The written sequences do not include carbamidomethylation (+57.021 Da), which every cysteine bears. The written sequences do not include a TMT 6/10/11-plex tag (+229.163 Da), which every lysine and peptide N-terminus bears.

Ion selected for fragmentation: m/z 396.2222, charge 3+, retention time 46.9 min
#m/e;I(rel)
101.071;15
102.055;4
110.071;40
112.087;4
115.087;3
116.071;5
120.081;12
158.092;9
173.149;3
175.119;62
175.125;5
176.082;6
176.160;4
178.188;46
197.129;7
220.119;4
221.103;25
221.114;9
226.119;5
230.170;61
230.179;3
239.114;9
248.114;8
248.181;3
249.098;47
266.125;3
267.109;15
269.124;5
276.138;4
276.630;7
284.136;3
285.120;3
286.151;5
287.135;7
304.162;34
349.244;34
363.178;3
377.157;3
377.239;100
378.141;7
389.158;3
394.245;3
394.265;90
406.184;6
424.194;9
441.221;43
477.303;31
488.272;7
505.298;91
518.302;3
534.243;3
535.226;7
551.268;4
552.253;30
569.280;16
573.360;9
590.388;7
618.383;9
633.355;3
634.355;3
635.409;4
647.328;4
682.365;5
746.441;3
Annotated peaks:
  101.071 Imm-Q
  102.055 Imm-E
  110.071 Imm-H
  112.087 Imm-R-NH3
  120.081 Imm-F
  158.092 y1-NH3
  175.119 y1
  221.114 y3^2
  230.170 tag ion
  239.114 HE-CO internal
  249.098 HE-H2O internal
  266.125 QH internal
  267.109 HE internal
  276.138 y4-H2O^2
  276.630 y4-NH3^2
  286.151 y2-H2O
  287.135 y2-NH3
  304.162 y2
  349.244 a1
  377.239 b1
  424.194 y3-NH3
  441.221 y3
  477.303 a2
  488.272 b2-NH3
  505.298 b2
  551.268 y4-H2O
  552.253 y4-NH3
  569.280 y4
  590.388 a3
  618.383 b3
  682.365 y5
  746.441 b4
Match: FQLQHER, 99%
Precursor mass error: -0.8 ppm; Intensity explained: 72%; Bond coverage: 6 of 6; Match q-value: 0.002; From protein: Mitochondrial thiamine pyrophosphate carrier (SLC25A19, Q9HC21); Residues: 43-49; Species: Homo sapiens; Order taken from the database: none

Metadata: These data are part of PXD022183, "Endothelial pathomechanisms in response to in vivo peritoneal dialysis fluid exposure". Sample: Homo sapiens. The protease used was trypsin. How were the spectra acquired? On Q Exactive, using HCD.